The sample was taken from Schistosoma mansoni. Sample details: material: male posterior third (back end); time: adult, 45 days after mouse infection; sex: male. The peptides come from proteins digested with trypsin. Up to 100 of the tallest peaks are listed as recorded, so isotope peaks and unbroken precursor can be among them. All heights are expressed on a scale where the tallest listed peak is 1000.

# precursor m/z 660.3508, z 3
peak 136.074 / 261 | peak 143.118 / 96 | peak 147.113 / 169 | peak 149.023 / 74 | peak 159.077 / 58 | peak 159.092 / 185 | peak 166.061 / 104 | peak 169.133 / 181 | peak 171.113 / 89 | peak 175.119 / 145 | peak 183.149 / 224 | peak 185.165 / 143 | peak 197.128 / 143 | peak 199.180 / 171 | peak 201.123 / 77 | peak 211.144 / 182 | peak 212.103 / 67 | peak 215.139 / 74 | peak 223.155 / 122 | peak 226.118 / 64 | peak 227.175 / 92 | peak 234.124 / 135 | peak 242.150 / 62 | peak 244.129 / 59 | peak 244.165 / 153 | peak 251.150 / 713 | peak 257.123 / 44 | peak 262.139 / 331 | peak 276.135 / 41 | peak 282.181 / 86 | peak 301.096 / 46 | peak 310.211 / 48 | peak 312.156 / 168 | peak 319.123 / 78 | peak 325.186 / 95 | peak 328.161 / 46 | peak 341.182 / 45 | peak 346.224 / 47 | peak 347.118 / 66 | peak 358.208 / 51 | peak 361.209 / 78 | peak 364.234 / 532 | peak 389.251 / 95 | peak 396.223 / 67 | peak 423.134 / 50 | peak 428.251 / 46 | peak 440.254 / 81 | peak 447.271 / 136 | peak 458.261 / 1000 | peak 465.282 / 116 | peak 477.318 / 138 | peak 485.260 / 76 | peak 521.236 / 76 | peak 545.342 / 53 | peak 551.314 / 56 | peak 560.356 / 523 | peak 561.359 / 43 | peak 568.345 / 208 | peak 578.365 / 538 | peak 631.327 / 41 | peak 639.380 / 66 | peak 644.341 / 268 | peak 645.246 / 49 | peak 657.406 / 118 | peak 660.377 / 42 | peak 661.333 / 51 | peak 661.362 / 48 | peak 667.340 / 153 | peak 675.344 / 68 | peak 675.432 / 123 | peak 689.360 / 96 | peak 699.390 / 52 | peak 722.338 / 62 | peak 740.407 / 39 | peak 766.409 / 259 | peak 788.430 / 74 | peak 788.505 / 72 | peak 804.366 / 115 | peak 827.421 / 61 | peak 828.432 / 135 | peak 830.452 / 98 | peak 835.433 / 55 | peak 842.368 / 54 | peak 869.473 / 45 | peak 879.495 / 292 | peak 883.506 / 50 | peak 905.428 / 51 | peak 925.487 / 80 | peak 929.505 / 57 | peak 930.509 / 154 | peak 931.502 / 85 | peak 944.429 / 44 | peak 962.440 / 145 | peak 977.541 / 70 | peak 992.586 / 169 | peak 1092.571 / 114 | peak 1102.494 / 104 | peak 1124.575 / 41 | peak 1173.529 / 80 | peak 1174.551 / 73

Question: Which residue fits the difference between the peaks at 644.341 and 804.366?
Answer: A difference of 160.025 is observed; it matches cysteine (C) with carbamidomethylation, residue mass 160.031.

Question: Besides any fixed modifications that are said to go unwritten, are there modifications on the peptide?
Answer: Yes. Modification list: carbamidomethylation on C13.

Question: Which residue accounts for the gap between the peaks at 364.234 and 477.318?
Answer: That is a gap of 113.084, so it matches leucine or isoleucine (L/I) (residue mass 113.084).

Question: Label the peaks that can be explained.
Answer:
458.261 y4
251.150 b2
578.365 b5
364.234 b3
560.356 b5-H2O
262.139 y2
644.341 y5
183.149 int. PI-CO
159.092 immonium W
211.144 int. PI
169.133 int. PV-CO
199.180 int. II-CO
147.113 y1
312.156 int. PVD
962.440 y8
197.128 int. PV
477.318 b4
223.155 a2
657.406 b6-H2O
465.282 int. HIIT
804.366 y6
1102.494 y10-H2O
227.175 int. II
282.181 int. PIA
440.254 y4-H2O
1173.529 y11-H2O
319.123 int. C(cam)W-CO
361.209 y3
215.139 int. IT
788.505 b7
347.118 int. C(cam)W
242.150 int. IAG
244.129 y2-H2O
159.077 int. GT
905.428 y7
346.224 b3-H2O
944.429 y8-H2O
561.359 b5-H2O 13C

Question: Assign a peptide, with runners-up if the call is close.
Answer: {"LHIITPIAGTGTC(cam)WPVDK": "very high, 99%"}

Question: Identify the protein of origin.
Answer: Erythrocyte membrane protein, putative (A0A5K4F7L8), residues 172 to 189.

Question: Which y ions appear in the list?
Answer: y1, y2, y3, y4, y5, y6, y7 and y8.

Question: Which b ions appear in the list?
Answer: b2, b3, b4, b5 and b7.

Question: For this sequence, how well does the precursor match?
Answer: The m/z calculates to 660.3521, so the error is -2.0 ppm.